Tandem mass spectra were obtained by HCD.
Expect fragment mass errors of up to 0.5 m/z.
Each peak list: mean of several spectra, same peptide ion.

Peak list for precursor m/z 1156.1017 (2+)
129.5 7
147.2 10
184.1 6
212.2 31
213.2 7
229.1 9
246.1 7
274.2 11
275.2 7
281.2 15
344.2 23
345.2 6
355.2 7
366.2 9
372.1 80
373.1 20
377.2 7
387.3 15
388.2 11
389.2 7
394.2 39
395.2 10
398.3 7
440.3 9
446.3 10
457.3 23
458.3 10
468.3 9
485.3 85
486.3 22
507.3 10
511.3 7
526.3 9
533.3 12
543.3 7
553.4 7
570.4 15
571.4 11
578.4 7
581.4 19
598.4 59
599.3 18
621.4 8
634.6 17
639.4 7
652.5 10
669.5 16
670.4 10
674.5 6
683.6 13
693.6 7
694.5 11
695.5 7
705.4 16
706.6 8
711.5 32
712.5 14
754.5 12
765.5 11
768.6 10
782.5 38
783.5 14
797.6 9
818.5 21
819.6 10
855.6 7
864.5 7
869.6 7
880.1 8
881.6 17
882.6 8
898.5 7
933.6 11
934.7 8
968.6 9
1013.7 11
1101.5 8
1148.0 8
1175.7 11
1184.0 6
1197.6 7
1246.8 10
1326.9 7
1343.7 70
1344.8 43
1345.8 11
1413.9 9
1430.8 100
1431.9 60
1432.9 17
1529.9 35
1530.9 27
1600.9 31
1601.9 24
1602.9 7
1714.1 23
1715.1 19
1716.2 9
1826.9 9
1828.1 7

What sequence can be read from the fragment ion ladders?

The precursor m/z of 1156.1017 at charge 2+ translates to a neutral mass of 2310.189 Da.

From a start of water plus a proton (19.018), the y ions read from the C-terminal end:
y1 147.2: +128.2 = K/Q
y(n) 446.3: +299.1 = a gap that could be L/I + W
y(n) 533.3: +87.0 = S
y(n) 634.6: +101.3 = T
y(n) 705.4: +70.8 = A
y(n) 818.5: +113.1 = L/I
y(n) 933.6: +115.1 = D
y(n) 1175.7: +242.1 = a gap that could be E + L/I, or K/Q + N
y(n) 1246.8: +71.1 = A
y(n) 1343.7: +96.9 = P
y(n) 1430.8: +87.1 = S
y(n) 1529.9: +99.1 = V
y(n) 1600.9: +71.0 = A
y(n) 1714.1: +113.2 = L/I
Remaining mass between the last y ion and MH+: 597.1 = a gap, not read here

The b ladder begins at 1.007 (a proton) and is read from the N-terminus:
b2 212.2: +211.2 = a gap that could be N + P
b(n) 372.1: +159.9 = a gap that could be C + G
b(n) 485.3: +113.2 = L/I
b(n) 598.4: +113.1 = L/I
b(n) 711.5: +113.1 = L/I
b(n) 782.5: +71.0 = A
b(n) 881.6: +99.1 = V
b(n) 968.6: +87.0 = S

Combined: [211.2 Da][159.9 Da]LLLAVSPA[242.1 Da]DLATS[299.1 Da](K/Q). These steps give only the mass of each gap. Each L may be isoleucine.

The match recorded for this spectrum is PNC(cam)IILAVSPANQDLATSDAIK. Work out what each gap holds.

- PN: calculated 211.096, observed 211.2
- C(cam): calculated 160.031, observed 159.9
- NQ: calculated 242.102, observed 242.1
- DAI: calculated 299.148, observed 299.1
Peptide mass: 2310.189 Da (calculated).

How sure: 0.98
Peak annotations: y1 (147.2); a2 (184.1); b2 (212.2); a3 (344.2); b3-NH3 (355.2); b3 (372.1); b3 isotope (373.1); y4 (446.3); a4 (457.3); b4-NH3 (468.3); b4 (485.3); b4 isotope (486.3); y5 (533.3); a5 (570.4); b5-NH3 (581.4); b5 (598.4); b5 isotope (599.3); y6 (634.6); a6 (683.6); b6-H2O (693.6); b6-NH3 (694.5); y7 (705.4); y7 isotope (706.6); b6 (711.5); b6 isotope (712.5); a7 (754.5); b7-NH3 (765.5); b7 (782.5); b7 isotope (783.5); y8 (818.5); y8 isotope (819.6); b8-NH3 (864.5); b8 (881.6); b8 isotope (882.6); y9 (933.6); y9 isotope (934.7); b9 (968.6); y11 (1175.7); y12 (1246.8); y13 (1343.7); y13 isotope (1344.8); y14 (1430.8); y14 isotope (1431.9); y15 (1529.9); y15 isotope (1530.9); y16 (1600.9); y16 isotope (1601.9); y17 (1714.1); y17 isotope (1715.1)